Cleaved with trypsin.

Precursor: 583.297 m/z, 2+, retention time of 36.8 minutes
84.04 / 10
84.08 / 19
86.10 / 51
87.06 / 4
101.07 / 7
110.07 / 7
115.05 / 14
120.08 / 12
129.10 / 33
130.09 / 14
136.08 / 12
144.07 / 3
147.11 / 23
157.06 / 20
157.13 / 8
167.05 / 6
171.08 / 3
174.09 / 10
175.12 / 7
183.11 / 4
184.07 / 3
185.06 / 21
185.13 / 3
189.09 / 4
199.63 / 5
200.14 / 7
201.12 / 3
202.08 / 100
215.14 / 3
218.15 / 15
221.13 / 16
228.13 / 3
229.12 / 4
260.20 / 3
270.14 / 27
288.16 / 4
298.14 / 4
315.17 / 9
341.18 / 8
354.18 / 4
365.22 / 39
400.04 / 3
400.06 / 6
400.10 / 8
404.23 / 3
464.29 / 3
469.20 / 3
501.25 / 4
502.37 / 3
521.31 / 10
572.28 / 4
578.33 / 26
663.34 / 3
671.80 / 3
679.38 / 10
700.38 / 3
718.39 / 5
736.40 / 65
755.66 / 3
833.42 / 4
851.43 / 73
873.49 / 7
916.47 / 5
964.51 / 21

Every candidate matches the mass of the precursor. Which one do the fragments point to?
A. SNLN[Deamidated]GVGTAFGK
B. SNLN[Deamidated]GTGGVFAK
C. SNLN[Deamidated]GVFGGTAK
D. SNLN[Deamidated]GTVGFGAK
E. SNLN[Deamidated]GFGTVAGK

B; SNLN[Deamidated]GTGGVFAK.

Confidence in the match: confident, 99%
Assigned peaks:
202.08 b2
851.43 y9
736.40 y8
86.10 Imm-L/I
365.22 y3
129.10 y1-H2O
578.33 y6
147.11 y1
964.51 y10
185.06 b2-NH3
84.08 Imm-K-NH3
218.15 y2
115.05 int(GG)
130.09 y1-NH3
120.08 Imm-F
679.38 y7
521.31 y5
174.09 a2
315.17 b3
200.14 y2-H2O
718.39 y8-H2O
298.14 b3-NH3
833.42 y9-H2O
87.06 Imm-N
229.12 int(LN[Deamidated])
469.20 b5-H2O
201.12 y2-NH3
464.29 y4
228.13 int(NL)
184.07 b2-H2O